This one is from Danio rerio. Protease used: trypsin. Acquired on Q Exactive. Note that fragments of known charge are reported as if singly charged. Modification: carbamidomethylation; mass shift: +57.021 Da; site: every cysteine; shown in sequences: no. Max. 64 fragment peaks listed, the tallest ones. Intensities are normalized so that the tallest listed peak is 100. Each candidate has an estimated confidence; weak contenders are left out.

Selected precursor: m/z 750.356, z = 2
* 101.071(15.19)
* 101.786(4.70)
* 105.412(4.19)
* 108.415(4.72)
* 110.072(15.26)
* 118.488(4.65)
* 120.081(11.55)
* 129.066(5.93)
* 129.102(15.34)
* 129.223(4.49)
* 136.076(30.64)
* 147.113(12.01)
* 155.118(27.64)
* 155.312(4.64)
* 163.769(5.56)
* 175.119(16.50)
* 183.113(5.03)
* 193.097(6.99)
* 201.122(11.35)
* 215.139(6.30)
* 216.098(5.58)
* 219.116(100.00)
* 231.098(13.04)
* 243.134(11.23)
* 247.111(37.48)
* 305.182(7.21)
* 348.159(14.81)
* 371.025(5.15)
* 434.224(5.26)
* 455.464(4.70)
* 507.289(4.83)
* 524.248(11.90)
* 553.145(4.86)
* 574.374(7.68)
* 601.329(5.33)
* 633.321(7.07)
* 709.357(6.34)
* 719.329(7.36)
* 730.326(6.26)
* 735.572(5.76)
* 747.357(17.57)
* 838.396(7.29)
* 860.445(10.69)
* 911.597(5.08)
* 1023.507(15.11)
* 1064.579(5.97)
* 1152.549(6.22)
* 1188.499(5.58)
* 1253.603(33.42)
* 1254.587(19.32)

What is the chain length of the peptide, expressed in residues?
Peptide length = 13 residues.

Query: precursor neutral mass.
A neutral mass of 1498.697 Da follows from (m/z − 1.00728) × 2.

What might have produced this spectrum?
M[+15.9949]VTEYLNAQESAK
Confidence: 0.99
Lower-ranked matches: none in contention

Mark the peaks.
[(147.113, "y1"), (305.182, "y3"), (434.224, "y4"), (633.321, "y6"), (747.357, "y7"), (860.445, "y8"), (1023.507, "y9"), (1152.549, "y10"), (1253.603, "y11"), (247.111, "b2"), (348.159, "b3"), (129.102, "y1-H2O"), (201.122, "y2-NH3"), (183.113, "b2-CH4SO"), (219.116, "a2"), (231.098, "int. TE"), (101.071, "imm Q"), (136.076, "imm Y")]

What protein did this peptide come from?
Staphylococcal nuclease domain-containing protein 1 (snd1, Q7ZT42), residues 877 to 889.